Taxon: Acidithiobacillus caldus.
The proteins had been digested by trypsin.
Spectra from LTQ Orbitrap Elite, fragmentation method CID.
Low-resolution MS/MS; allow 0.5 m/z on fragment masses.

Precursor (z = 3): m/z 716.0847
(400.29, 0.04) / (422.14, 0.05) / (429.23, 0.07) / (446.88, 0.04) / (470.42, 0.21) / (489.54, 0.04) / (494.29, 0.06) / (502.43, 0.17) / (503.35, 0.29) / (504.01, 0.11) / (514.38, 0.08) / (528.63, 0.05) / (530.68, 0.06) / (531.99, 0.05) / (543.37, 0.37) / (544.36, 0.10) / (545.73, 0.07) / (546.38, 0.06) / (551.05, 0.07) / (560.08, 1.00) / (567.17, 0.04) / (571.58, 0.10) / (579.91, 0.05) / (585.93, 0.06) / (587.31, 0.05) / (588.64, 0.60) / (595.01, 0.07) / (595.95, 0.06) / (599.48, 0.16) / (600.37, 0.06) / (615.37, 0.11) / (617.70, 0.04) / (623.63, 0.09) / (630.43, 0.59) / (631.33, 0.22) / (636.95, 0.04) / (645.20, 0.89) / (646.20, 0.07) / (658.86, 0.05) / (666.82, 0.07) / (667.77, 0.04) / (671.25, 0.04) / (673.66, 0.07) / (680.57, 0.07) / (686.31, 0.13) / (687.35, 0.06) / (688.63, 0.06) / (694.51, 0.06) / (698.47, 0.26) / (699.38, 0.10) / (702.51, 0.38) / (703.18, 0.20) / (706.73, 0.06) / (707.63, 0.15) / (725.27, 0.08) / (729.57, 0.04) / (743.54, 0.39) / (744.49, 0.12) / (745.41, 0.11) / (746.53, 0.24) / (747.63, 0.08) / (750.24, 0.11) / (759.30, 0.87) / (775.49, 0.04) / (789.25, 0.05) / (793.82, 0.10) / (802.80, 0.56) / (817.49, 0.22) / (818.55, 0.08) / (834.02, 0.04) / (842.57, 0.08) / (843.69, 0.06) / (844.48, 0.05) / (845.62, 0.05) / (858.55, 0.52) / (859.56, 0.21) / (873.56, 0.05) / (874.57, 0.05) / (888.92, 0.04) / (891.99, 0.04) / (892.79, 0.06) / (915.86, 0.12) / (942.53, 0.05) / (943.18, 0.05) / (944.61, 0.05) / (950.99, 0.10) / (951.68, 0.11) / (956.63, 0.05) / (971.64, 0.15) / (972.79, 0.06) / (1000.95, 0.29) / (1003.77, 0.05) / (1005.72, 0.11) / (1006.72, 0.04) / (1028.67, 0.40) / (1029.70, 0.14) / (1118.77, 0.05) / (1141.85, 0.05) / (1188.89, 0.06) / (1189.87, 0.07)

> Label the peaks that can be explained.
y5 543.37
y6 +S 630.43
y7 +I 743.54
y8 +D 858.55
y9 +L 971.64
y10 +G 1028.67
y11 2+ +L 571.58
y17 2+ 873.56
b4 514.38
b6 +PS 698.47
b9 +PPL 1005.72
b9 2+ 503.35
b10 +L 1118.77
b10 2+ 560.08
b11 2+ +G 588.64
b12 2+ +L 645.20
b13 2+ +D 702.51
b14 2+ +I 759.30
b15 2+ +S 802.80
b17 2+ +PE 915.86
b19 2+ +AV 1000.95
b8-H2O 874.57
b14-H2O 2+ 750.24
y5 isotope 544.36
y6 isotope 631.33
b6 isotope 699.38
y7 isotope 744.49
y8 isotope 859.56
y9 isotope 972.79
b9 isotope 1006.72
y10 isotope 1029.70

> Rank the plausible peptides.
  MLRLPSPPLLGLDISPEAVK	99%